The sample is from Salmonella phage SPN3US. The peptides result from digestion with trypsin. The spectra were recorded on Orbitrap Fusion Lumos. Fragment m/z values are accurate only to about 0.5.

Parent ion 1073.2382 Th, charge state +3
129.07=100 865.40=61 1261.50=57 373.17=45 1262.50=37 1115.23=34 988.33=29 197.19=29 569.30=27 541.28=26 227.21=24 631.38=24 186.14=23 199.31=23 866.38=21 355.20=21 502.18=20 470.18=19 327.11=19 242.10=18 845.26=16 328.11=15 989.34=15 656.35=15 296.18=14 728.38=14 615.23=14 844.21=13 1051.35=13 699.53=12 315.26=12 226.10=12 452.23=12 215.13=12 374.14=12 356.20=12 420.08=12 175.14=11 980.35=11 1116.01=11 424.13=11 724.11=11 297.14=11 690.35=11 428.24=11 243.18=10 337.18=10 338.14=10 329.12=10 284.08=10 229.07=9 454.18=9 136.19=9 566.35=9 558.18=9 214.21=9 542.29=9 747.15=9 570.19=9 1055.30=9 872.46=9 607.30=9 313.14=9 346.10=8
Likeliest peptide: KIIDVSGC(cam)DPQTTLLEGKPLADHLLEPTR isolated at M+1 90%
Modifications: carbamidomethylation on C8; Formula: C140H234N38O46S; Calculated monoisotopic mass: 3215.6860 Da; Share of listed intensity explained: 53%; Backbone bonds with an ion: 16 of 28; Precursor neutral mass: 3216.693 Da (M+1 peak); Residues whose order the peaks leave open: K1-I2, G7-D9, P10-Q11, T12-K18, P19-L20, P27-T28
Peak labels:
129.07=100[n/a] 865.40=61[y7] 1261.50=57[y11] 373.17=45[y3] 1262.50=37[y11 13C] 1115.23=34[y20 2+] 988.33=29[b9] 197.19=29[n/a] 569.30=27[b5] 541.28=26[a5] 227.21=24[n/a] 631.38=24[y11 2+] 186.14=23[n/a] 199.31=23[n/a] 866.38=21[y7 13C] 355.20=21[b3] 502.18=20[y4] 470.18=19[b4] 327.11=19[a3] 242.10=18[b2] 845.26=16[n/a] 328.11=15[n/a] 989.34=15[b9 13C] 656.35=15[b6] 296.18=14[n/a] 728.38=14[y6] 615.23=14[y5] 844.21=13[n/a] 1051.35=13[y9] 699.53=12[n/a] 315.26=12[n/a] 226.10=12[n/a] 452.23=12[b4-H2O] 215.13=12[n/a] 374.14=12[y3 13C] 356.20=12[n/a] 420.08=12[n/a] 175.14=11[y1] 980.35=11[y8] 1116.01=11[n/a] 424.13=11[n/a] 724.11=11[n/a] 297.14=11[n/a] 690.35=11[n/a] 428.24=11[n/a] 243.18=10[n/a] 337.18=10[b3-H2O] 338.14=10[n/a] 329.12=10[n/a] 284.08=10[n/a] 229.07=9[n/a] 454.18=9[n/a] 136.19=9[n/a] 566.35=9[n/a] 558.18=9[n/a] 214.21=9[a2] 542.29=9[n/a] 747.15=9[n/a] 570.19=9[b5 13C] 1055.30=9[n/a] 872.46=9[n/a] 607.30=9[b11 2+] 313.14=9[n/a] 346.10=8[n/a]